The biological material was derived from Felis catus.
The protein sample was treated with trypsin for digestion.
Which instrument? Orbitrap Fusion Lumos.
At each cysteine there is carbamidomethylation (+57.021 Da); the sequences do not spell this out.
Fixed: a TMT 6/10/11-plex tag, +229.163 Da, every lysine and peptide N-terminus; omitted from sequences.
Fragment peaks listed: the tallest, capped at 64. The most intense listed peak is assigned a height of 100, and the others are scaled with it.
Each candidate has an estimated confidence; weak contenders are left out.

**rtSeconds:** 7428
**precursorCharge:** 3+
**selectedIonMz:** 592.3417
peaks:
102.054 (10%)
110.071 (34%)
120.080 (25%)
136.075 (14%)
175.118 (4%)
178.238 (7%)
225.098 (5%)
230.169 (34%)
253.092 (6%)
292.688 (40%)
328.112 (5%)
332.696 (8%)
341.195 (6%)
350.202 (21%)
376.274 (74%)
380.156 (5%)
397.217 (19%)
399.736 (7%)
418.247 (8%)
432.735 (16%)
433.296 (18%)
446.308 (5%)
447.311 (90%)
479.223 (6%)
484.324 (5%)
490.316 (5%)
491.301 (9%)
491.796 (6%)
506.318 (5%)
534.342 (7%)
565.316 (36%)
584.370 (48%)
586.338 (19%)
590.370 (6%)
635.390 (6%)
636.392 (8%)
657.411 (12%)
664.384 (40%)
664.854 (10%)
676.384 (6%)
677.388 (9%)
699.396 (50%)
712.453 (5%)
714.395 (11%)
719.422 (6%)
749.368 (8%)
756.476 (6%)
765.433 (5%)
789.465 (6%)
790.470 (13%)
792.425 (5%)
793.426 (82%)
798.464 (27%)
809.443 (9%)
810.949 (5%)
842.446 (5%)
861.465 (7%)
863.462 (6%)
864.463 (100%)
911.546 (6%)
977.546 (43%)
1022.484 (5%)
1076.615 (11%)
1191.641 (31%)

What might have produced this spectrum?
STFVEALVDHAK (confident, 99%)

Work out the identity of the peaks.
376.274 y1
447.311 y2
584.370 y3
292.688 y3^2
699.396 y4
350.202 y4^2
798.464 y5
399.736 y5^2
911.546 y6
491.796 y7^2
418.247 b2
565.316 b3
664.384 b4
793.426 b5
864.463 b6
977.546 b7
1076.615 b8
1191.641 b9
664.854 b10^2
341.195 y4-18^2
636.392 a4
765.433 a5
586.338 p-18^3
225.098 internal DH-28
253.092 internal DH
102.054 Imm-E
110.071 Imm-H
120.080 Imm-F
230.169 cleaved tag